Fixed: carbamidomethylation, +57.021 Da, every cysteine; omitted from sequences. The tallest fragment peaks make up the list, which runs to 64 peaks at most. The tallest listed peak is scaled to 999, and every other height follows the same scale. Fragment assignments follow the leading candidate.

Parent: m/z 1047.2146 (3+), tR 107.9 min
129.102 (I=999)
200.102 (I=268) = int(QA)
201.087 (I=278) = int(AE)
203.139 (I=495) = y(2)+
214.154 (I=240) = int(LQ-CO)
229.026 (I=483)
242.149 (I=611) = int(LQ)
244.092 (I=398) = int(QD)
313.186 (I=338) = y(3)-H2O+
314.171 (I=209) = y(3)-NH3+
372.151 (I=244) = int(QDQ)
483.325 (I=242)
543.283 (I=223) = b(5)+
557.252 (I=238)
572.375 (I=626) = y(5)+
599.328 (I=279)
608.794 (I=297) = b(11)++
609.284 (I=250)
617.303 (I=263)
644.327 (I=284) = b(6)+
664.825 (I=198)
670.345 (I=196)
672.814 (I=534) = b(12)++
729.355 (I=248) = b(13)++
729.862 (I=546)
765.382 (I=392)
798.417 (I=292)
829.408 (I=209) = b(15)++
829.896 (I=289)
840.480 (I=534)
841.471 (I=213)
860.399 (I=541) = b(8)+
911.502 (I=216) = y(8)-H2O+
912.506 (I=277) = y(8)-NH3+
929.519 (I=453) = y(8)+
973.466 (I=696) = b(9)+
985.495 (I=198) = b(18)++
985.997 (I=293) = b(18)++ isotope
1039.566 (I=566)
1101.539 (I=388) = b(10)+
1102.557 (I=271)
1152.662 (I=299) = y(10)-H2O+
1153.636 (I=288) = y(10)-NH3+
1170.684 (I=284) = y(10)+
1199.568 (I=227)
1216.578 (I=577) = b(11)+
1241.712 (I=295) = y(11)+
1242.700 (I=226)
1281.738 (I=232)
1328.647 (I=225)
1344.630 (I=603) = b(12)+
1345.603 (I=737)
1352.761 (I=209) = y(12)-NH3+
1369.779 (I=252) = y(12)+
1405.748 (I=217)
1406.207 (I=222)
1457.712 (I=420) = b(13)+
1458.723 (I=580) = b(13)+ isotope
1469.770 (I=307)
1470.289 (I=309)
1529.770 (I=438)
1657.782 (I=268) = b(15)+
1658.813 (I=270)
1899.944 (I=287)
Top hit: KLDGETTDLQDQIAELQAQIDELKLQLA - almost certain
Formula: C135H227N35O50 | Error: -2.4 ppm | Matched intensity: 56% | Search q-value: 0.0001 | From protein: Myosin-10 (MYH10, P35580) | Stretches of unproven order: K1-E5, T7-D8, A14-E15, Q19-I20, D21-L23, K24-Q26, L27-A28

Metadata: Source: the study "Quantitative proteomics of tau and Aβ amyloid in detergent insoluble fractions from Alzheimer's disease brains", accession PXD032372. Source organism: Homo sapiens. Proteolytic enzyme: Lys-N. Recorded with HCD fragmentation (instrument: Orbitrap Eclipse).